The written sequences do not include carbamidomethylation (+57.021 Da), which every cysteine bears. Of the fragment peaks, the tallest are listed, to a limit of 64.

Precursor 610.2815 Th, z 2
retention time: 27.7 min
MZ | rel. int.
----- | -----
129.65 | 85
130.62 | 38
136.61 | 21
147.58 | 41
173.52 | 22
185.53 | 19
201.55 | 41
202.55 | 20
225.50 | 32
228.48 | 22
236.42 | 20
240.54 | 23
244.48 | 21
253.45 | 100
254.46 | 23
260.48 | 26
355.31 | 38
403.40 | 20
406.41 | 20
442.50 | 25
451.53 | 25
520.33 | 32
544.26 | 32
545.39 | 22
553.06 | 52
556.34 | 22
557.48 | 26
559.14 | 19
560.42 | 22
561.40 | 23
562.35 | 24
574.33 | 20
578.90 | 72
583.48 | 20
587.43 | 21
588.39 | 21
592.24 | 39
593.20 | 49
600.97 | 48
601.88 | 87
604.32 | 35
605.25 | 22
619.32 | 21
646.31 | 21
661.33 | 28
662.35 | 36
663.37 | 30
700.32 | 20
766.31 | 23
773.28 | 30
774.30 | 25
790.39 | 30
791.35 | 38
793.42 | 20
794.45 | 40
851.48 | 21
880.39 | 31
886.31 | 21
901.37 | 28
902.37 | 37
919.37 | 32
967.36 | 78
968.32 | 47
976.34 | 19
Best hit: DHSNFVNCVK, confident
Formula: C51H78N16O17S
Calculated monoisotopic mass: 1218.5452 Da
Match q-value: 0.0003
Protein: Actin-interacting protein 1 (A0A913X0L7)
Protein positions: 187-196
Protein's organism: Exaiptasia diaphana
Order taken from the database: C8-K10
Matched peaks: [(406.41, "y3"), (520.33, "y4"), (619.32, "y5"), (766.31, "y6"), (880.39, "y7"), (967.36, "y8"), (553.06, "y9++"), (700.32, "b6"), (968.32, "y8 M+1")]

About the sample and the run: The sample is from Exaiptasia diaphana. The sample: material: host tissue fraction (symbionts removed). The protease used was trypsin. How were the spectra acquired? On Orbitrap Fusion Lumos, using HCD. Low-resolution MS/MS; allow 0.5 m/z on fragment masses.